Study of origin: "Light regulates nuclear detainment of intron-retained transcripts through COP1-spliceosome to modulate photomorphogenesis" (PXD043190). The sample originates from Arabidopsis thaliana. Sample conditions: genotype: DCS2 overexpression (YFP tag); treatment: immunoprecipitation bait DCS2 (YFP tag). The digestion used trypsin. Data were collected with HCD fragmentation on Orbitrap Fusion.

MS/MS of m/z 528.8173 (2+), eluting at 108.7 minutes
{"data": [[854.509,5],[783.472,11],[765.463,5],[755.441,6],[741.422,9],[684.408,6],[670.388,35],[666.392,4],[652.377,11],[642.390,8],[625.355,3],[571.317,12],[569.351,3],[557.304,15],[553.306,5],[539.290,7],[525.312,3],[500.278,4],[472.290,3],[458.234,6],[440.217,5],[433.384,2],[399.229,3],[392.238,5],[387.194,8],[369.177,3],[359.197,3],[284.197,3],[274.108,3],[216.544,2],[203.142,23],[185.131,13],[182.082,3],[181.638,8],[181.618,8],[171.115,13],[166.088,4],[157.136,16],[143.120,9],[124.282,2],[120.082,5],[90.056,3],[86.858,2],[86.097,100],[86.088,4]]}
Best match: VALTGDIIALA
Estimated confidence: very high
Theoretical neutral mass: 1055.6227 Da
Error: -2.5 ppm
Matched intensity: 69%
Observed mass: 1055.620 Da
Peptide ends: one end was not made by the enzyme
Residues the ladder does not order: V1-A2, T4-D6
Marked peaks:
mz,ion
86.097,imm(L/I)
90.056,y1
143.120,a2
171.115,b2
185.131,y2-H2O
203.142,y2
274.108,internal TGD
284.197,b3
387.194,internal LTGD
399.229,internal GDII
539.290,b6-H2O
557.304,b6
642.390,a7
652.377,b7-H2O
670.388,b7
755.441,y8-H2O
765.463,b8-H2O
783.472,b8
854.509,b9